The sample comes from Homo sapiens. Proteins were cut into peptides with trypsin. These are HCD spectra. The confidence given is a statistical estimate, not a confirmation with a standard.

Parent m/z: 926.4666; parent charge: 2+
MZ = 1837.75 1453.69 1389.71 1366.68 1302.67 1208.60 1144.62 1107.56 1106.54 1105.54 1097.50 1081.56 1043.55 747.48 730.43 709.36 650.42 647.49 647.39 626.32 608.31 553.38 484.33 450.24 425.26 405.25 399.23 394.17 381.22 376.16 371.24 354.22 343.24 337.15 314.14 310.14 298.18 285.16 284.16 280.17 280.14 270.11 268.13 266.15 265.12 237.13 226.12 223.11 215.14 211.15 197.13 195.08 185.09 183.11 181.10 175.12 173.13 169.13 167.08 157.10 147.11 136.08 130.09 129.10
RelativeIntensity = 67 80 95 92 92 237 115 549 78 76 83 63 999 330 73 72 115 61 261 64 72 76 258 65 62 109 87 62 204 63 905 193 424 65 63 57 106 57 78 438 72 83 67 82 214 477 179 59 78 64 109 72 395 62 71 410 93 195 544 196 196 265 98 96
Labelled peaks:
175.12: y1
371.24: y3
484.33: y4
647.39: y5
1107.56: y9
1208.60: y10
1366.68: y12
185.09: b2
298.18: b3
399.23: b4
354.22: y3-17
730.43: y6-64
1043.55: y9-64
1302.67: y12-64
1389.71: y13-64
167.08: b2-18
280.17: b3-18
381.22: b4-18
626.32: b7-18
157.10: a2
169.13: internal PV-28
197.13: internal PV
211.15: internal LP
215.14: internal LT
314.14: internal PSE
136.08: immonium Y
Sequence: PSLTSGTTPSEM[Oxidation]YLPVR, near certain
Theoretical neutral mass: 1850.9084 Da; Error: +5.5 ppm; Matched intensity: 62%; Bond coverage: 10 of 16; Measured neutral mass: 1850.919 Da; Order taken from the database: P1-S2, G6-T7, P9-M12, P15-V16